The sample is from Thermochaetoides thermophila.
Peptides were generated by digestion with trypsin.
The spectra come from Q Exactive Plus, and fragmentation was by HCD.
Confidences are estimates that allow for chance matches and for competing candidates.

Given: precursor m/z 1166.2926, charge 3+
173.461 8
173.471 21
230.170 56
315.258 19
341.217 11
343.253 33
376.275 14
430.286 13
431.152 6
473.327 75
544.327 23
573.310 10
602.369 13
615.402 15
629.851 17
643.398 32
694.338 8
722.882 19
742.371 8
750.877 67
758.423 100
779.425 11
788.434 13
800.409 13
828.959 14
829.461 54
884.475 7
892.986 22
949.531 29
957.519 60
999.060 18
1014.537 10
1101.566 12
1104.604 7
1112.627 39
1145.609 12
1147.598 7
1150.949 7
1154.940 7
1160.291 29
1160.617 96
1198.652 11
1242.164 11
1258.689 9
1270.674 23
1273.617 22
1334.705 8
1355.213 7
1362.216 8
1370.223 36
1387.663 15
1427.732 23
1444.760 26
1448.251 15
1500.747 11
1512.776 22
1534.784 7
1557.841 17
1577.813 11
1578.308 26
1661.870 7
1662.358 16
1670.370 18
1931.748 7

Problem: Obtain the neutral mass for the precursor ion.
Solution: A neutral mass of 3495.856 Da follows from (m/z − 1.00728) × 3.

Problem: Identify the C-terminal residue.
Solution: Lysine, i.e. K.

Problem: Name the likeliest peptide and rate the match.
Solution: (+229.16)-ISNVDAQGSGDNIVIQVIGEISNRGEEPK(+229.16)
Probability correct: 99%

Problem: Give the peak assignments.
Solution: 230.170 (whole tag), 315.258 (a1), 341.217 (internal-VIQ), 343.253 (b1), 376.275 (y1), 430.286 (b2), 473.327 (y2), 544.327 (b3), 573.310 (y8++), 602.369 (y3), 615.402 (a4), 629.851 (y9++), 643.398 (b4), 722.882 (y11++), 758.423 (b5), 779.425 (y12++), 788.434 (y5), 828.959 (y13++), 829.461 (b6), 884.475 (y14-NH3++), 892.986 (y14++), 949.531 (y15++), 957.519 (b7), 999.060 (y16++), 1014.537 (b8), 1101.566 (b9), 1112.627 (y18++), 1145.609 (y8), 1160.291 (p-H2O+++), 1160.617 (p-NH3+++), 1198.652 (y20++), 1242.164 (y21++), 1258.689 (y9), 1270.674 (y22++), 1273.617 (b11), 1334.705 (y23++), 1355.213 (b24++), 1370.223 (y24++), 1387.663 (b12), 1427.732 (y25++), 1444.760 (y11), 1448.251 (b26++), 1500.747 (b13), 1512.776 (b27++), 1557.841 (y12), 1577.813 (y28++), 1578.308 (y28++ isotope)